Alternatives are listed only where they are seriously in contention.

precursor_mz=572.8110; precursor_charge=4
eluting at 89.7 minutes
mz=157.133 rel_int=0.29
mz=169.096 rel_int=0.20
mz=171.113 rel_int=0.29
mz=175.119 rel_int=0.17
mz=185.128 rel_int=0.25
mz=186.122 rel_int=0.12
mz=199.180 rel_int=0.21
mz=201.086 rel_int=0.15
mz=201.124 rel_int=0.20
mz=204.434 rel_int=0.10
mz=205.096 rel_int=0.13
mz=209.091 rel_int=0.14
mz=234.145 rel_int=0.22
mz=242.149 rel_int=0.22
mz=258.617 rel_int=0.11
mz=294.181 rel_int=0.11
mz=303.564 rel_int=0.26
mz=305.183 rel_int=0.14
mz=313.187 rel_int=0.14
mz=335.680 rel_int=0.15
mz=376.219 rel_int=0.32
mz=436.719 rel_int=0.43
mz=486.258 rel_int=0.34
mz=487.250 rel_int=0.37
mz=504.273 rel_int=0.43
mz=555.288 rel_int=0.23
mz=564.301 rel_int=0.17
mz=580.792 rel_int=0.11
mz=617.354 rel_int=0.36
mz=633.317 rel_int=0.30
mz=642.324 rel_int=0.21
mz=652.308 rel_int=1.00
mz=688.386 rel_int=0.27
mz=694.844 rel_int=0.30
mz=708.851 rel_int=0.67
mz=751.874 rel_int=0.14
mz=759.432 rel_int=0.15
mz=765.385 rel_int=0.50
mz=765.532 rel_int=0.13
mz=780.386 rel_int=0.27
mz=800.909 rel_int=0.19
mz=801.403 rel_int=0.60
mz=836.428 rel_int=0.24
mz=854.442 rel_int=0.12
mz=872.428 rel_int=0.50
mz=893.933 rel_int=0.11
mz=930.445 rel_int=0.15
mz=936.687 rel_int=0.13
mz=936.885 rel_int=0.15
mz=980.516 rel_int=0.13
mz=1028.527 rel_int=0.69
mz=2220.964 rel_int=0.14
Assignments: b11++ (652.31), b12++ (708.85), b13++ (765.39), y16-NH3++ (872.43), y5 (504.27), y5-NH3 (487.25), y6 (617.35), y5-H2O (486.26), y4 (376.22), int(AL-CO) (157.13), y7 (688.39), int(AL) (185.13), b15++ (836.43), y2 (234.15), int(LQ) (242.15), b14++ (800.91), y8 (759.43), y3 (305.18), int(ALQ) (313.19)
Match: KNALTTQMYHDIIAALQAASK
Estimated probability: 90%
Modified residues: none
Formula: C100H166N28O31S
Error: +6.7 ppm
Matched intensity: 49%
Bond coverage: 9 of 20
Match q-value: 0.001

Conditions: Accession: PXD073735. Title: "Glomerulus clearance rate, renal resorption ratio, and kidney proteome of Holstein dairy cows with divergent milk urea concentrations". Species: Bos taurus. Sample details: strain: German Holstein; material: kidney cortex and medulla; medium: total mixed ration, 15% crude protein. Digestion was done with trypsin. Acquisition instrument: Q Exactive HF.